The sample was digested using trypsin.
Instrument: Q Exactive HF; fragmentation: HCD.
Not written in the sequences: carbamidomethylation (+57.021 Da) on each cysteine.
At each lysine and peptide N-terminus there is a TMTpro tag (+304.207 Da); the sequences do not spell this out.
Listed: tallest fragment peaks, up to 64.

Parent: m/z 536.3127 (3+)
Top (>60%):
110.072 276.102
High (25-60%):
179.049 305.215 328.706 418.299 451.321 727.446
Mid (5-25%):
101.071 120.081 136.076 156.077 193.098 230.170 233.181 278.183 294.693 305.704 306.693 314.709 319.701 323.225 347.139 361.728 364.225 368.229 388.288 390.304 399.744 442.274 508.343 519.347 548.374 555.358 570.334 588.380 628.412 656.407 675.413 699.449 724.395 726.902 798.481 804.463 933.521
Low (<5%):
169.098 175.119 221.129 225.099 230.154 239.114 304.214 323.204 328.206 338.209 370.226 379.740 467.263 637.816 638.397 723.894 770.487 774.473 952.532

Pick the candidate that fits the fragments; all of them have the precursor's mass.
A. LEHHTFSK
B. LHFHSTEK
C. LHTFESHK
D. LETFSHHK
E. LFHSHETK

It's C: LHTFESHK.

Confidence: near certain
Annotated peaks:
451.321: y1
588.380: y2
294.693: y2++
675.413: y3
338.209: y3++
418.299: b1
555.358: b2
278.183: b2++
656.407: b3
328.706: b3++
933.521: y5-H2O
467.263: y5-H2O++
638.397: b3-H2O
319.701: b3-H2O++
390.304: a1
628.412: a3
225.099: internal-SH
239.114: internal-HT
110.072: imm H
120.081: imm F
305.215: cleaved tag